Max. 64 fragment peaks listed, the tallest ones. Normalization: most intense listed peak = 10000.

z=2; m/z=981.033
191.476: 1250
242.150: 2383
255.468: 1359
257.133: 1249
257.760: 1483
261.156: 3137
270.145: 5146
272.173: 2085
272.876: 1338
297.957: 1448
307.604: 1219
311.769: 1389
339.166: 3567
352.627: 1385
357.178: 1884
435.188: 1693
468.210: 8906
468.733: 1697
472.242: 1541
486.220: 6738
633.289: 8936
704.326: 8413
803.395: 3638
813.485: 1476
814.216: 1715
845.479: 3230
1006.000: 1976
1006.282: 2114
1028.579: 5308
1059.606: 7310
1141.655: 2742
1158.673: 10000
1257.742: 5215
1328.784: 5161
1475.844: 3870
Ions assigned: {"y2": 261.156, "y7": 845.479, "y9": 1059.606, "y10": 1158.673, "y11": 1257.742, "y12": 1328.784, "y13": 1475.844, "b2": 270.145, "b3": 357.178, "b4": 486.220, "b5": 633.289, "b6": 704.326, "b7": 803.395, "y10-NH3": 1141.655, "b3-H2O": 339.166, "b4-H2O": 468.210, "a2": 242.150, "int. SEFA": 435.188, "int. TLEQ": 472.242}
Suggested sequence: [Formyl]-QISEFAVVTLEQTLINK
Probability correct: 0.90
Elemental formula: C88H145N21O29 | Theoretical neutral mass: 1960.0517 Da | Backbone bonds with an ion: 9 of 16 | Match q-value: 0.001 | Order taken from the database: Q1-I2, T9-L10, E11-I15, N16-K17

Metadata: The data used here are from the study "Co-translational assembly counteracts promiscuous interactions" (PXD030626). The sample was sourced from Saccharomyces cerevisiae. Proteins were subjected to digestion with trypsin. What were the spectra measured on? Orbitrap Fusion Lumos. Fragment m/z values are singly charged equivalents where a charge could be assigned, and as recorded otherwise.